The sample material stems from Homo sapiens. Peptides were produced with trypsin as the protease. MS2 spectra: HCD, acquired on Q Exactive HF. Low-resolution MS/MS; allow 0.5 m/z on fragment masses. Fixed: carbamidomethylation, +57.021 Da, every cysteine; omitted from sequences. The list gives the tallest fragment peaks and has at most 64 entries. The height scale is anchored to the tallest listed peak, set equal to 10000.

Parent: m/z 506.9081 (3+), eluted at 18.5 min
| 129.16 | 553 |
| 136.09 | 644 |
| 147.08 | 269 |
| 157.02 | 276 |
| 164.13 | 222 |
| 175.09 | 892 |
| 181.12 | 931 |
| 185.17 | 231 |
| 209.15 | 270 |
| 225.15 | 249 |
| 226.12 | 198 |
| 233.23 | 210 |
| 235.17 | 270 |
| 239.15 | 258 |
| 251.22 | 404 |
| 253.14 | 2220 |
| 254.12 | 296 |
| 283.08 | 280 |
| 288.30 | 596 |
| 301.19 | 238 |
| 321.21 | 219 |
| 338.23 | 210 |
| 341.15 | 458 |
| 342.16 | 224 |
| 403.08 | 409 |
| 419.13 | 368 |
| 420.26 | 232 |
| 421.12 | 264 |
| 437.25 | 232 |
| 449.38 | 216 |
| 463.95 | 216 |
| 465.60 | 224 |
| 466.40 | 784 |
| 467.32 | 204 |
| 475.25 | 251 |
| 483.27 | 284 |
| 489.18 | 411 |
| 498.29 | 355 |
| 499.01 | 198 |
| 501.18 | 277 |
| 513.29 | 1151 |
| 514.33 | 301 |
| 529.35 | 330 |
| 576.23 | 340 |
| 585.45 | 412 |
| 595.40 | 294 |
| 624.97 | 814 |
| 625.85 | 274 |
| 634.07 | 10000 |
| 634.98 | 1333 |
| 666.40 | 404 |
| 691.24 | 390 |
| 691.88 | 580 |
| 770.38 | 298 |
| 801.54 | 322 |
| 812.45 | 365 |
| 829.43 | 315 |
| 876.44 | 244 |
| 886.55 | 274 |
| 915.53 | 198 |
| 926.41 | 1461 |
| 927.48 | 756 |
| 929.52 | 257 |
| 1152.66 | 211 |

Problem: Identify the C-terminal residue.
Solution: Arginine, i.e. R.

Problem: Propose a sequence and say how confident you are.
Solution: HDPSRPYAEQYR
Posterior probability: 0.99

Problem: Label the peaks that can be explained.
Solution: 136.09 [imm. Y], 175.09 [y1], 235.17 [b2-18], 253.14 [b2], 321.21 [y2-17], 338.23 [y2], 437.25 [b4], 463.95 [y7(2+)], 466.40 [y3], 467.32 [y3+i], 585.45 [y9(2+)], 595.40 [y4], 624.97 [y10-18(2+)], 634.07 [y10(2+)], 666.40 [y5], 829.43 [y6], 926.41 [y7], 927.48 [y7+i]